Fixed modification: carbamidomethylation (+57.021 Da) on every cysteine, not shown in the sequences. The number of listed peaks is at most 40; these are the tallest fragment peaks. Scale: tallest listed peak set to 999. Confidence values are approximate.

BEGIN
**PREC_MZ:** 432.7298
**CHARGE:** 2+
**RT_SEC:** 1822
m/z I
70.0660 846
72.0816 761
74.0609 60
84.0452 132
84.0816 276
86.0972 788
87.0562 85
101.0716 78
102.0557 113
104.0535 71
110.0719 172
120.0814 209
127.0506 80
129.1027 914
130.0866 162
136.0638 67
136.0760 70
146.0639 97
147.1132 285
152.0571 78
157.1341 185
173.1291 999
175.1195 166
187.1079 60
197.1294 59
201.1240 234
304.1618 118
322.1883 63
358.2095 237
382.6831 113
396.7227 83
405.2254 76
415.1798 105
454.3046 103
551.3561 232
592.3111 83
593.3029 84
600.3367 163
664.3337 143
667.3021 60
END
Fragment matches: y1 at 147.1132, y5 at 593.3029, y6 at 664.3337, b2 at 201.1240, y1-18 at 129.1027, y1-17 at 130.0866, y6-64 at 600.3367, a2 at 173.1291, imm(K-17) at 84.0816, imm(L/I) at 86.0972, imm(M) at 104.0535
Hits:
  SLADIM[Oxidation]AK [weak, 50%]
Observed mass: 863.445 Da

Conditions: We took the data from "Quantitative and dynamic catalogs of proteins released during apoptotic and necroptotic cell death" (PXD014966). Sample: Homo sapiens. Urea denaturation and sonication, DTT reduction, iodoacetamide alkylation, LysC/trypsin overnight digestion, C18 StageTip cleanup; label-free LC-MS/MS on Orbitrap instruments. Sample details: treatment: vehicle (DMSO); time: 7 h; method: label-free. The digestion used trypsin. Peptides were fragmented with HCD.